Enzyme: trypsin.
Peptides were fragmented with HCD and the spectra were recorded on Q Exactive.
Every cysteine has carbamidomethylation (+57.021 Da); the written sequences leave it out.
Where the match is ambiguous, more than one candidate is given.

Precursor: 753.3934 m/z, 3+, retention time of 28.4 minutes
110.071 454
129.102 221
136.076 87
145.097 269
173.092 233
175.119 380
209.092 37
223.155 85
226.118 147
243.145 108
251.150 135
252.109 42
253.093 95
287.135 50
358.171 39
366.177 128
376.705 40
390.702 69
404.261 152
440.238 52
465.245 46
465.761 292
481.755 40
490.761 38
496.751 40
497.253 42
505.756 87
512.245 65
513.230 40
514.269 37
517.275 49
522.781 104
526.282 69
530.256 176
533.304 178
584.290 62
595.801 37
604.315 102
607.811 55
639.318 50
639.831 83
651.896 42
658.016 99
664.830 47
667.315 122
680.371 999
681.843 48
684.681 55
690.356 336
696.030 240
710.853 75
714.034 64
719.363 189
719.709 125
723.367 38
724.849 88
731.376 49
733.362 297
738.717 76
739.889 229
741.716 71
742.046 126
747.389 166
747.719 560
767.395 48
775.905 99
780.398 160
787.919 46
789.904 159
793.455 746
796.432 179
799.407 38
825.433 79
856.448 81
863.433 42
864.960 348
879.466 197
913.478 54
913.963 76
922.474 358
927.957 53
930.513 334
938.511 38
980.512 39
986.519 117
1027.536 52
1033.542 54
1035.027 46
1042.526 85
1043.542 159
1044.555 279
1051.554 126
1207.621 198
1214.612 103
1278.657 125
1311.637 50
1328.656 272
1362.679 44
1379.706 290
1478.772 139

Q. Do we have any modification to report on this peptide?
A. No, there is none to report.

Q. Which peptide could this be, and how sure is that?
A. TANKDHLVTAYNHLFETKR
How sure: 99%

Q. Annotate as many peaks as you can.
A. 110.071 [immonium H]; 136.076 [immonium Y]; 145.097 [a2]; 173.092 [b2]; 175.119 [y1]; 223.155 [internal HL-CO]; 243.145 [internal NK]; 251.150 [internal HL]; 252.109 [internal NH]; 253.093 [internal DH]; 287.135 [b3]; 358.171 [internal NKD]; 366.177 [internal DHL]; 390.702 [b7²⁺]; 404.261 [y3]; 440.238 [b8²⁺]; 465.245 [internal DHLV]; 465.761 [y7²⁺]; 481.755 [b9-H2O²⁺]; 490.761 [b9²⁺]; 512.245 [b5-H2O]; 513.230 [b5-NH3]; 514.269 [y8-NH3²⁺]; 517.275 [b10-H2O²⁺]; 522.781 [y8²⁺]; 526.282 [b10²⁺]; 530.256 [b5]; 533.304 [y4]; 595.801 [y9-NH3²⁺]; 604.315 [y9²⁺]; 607.811 [b11²⁺]; 639.318 [a6]; 639.831 [y10²⁺]; 658.016 [y16³⁺]; 664.830 [b12²⁺]; 667.315 [b6]; 680.371 [y5]; 681.843 [y11-NH3²⁺]; 690.356 [y11²⁺]; 696.030 [y17³⁺]; 719.709 [y18³⁺]; 724.849 [b13-NH3²⁺]; 731.376 [y12-NH3²⁺]; 733.362 [b13²⁺]; 739.889 [y12²⁺]; 747.389 [precursor-H2O³⁺]; 747.719 [precursor-NH3³⁺]; 780.398 [b7]; 787.919 [y13-NH3²⁺]; 789.904 [b14²⁺]; 793.455 [y6]; 796.432 [y13²⁺]; 856.448 [y14-NH3²⁺]; 863.433 [b15²⁺]; 864.960 [y14²⁺]; 879.466 [b8]; 913.478 [y7-NH3]; 913.963 [y15-NH3²⁺]; 922.474 [y15²⁺]; 927.957 [b16²⁺]; 930.513 [y7]; 980.512 [b9]; 986.519 [y16²⁺]; 1027.536 [y8-NH3]; 1033.542 [b10-H2O]; 1035.027 [y17-NH3²⁺]; 1042.526 [b18²⁺]; 1043.542 [y17²⁺]; 1044.555 [y8]; 1051.554 [b10]; 1207.621 [y9]; 1214.612 [b11]; 1278.657 [y10]; 1311.637 [b12-NH3]; 1328.656 [b12]; 1362.679 [y11-NH3]; 1379.706 [y11]; 1478.772 [y12]
Another precursor seems to contribute: KKM[+15.9949]EGDLNEMEIQLSHANR, charge 3, m/z 753.70; its peaks: 497.253 [y4]; 584.290 [y5]; 825.433 [y7]; 938.511 [y8]